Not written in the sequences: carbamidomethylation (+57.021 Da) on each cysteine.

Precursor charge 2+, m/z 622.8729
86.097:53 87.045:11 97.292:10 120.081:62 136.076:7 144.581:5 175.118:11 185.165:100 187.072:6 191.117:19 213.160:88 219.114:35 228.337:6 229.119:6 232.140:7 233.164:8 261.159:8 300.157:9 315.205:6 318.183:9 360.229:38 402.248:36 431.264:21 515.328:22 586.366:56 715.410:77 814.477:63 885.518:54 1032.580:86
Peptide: VLFAVEAIGLGR
How sure: 99%
Chemical formula: C58H97N15O15
Mass error: +1.9 ppm
Share of listed intensity explained: 94%
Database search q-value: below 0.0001
Protein: Acyl-CoA dehydrogenase (CCNA_02413, A0A0H3CC12)
Species: Caulobacter vibrioides
Measured neutral mass: 1243.731 Da
Order not shown by the fragments: V1-L2, G9-L10
Identified fragments: 185.17 -> a2 | 213.16 -> b2 | 1032.58 -> y10 | 715.41 -> y7 | 814.48 -> y8 | 120.08 -> Imm-F | 586.37 -> y6 | 885.52 -> y9 | 86.10 -> Imm-L/I | 360.23 -> b3 | 402.25 -> y4 | 219.11 -> internal-FA | 515.33 -> y5 | 431.26 -> b4 | 191.12 -> internal-FA-CO | 175.12 -> y1 | 300.16 -> internal-AVE | 318.18 -> internal-FAV | 261.16 -> internal-LF | 233.16 -> internal-LF-CO | 232.14 -> y2 | 229.12 -> internal-VE

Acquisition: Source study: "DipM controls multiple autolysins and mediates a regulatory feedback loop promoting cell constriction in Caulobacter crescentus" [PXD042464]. Species: Caulobacter vibrioides. Sample conditions: strain: NA1000 derivative; material: cells; extract: anti-FLAG co-immunoprecipitation after formaldehyde crosslinking. Digestion of the proteins employed trypsin. For these measurements the instrument was Q Exactive Plus and fragmentation was done by HCD.